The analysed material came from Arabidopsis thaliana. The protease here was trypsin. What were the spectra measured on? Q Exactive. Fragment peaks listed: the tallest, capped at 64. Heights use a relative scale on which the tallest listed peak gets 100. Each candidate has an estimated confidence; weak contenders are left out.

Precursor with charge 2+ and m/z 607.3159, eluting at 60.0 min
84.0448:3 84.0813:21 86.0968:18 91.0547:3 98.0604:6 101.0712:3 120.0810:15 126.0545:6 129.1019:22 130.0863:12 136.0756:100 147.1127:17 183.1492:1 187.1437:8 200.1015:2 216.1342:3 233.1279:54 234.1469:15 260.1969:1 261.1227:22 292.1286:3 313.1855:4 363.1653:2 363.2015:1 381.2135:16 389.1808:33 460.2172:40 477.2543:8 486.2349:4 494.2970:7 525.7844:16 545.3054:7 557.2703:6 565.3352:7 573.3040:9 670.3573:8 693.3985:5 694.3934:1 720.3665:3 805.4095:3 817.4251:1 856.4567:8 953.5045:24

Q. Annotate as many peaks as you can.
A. imm. Q-NH3 (84.0448), imm. K-NH3 (84.0813), imm. L/I (86.0968), imm. Q (101.0712), imm. F (120.0810), y1-H2O (129.1019), y1-NH3 (130.0863), imm. Y (136.0756), y1 (147.1127), int(QA) (200.1015), y2-H2O (216.1342), a2 (233.1279), y2 (234.1469), b2 (261.1227), int(YQ) (292.1286), int(QAI) (313.1855), int(YQA) (363.1653), y3-H2O (363.2015), y3 (381.2135), int(PYQ) (389.1808), int(PYQA) (460.2172), y8²⁺ (477.2543), int(PPYQ) (486.2349), y4 (494.2970), y9²⁺ (525.7844), int(PPYQA) (557.2703), y5 (565.3352), int(PYQAI) (573.3040), int(PPYQAI) (670.3573), y6 (693.3985), int(PYQAIF) (720.3665), y7 (856.4567), y8 (953.5045)

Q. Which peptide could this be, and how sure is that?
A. YPPYQAIFSK, probability 99%

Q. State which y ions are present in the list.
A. y1, y2, y3, y4, y5, y6, y7, y8 and y9.